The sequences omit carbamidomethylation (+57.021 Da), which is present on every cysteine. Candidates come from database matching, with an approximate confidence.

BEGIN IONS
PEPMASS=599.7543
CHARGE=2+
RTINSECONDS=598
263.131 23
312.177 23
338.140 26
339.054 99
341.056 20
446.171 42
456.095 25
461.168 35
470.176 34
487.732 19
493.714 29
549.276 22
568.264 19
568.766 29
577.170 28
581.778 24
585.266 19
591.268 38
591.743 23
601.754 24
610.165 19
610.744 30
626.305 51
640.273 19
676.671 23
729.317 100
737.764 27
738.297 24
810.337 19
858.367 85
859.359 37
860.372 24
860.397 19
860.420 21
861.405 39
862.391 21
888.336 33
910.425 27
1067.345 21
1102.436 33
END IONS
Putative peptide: PDGAEGSGTDHR
Confidence in the match: medium, 80%
Measured neutral mass: 1197.494 Da
Interpreted peaks: y2 = 312.177, y5 = 585.266, y7 = 729.317, y8 = 858.367, y10 2+ = 493.714, b5 = 470.176

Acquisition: Recorded for this sample: organism: Macaca fascicularis; material: sperm. Digested with trypsin. Measured on timsTOF Pro.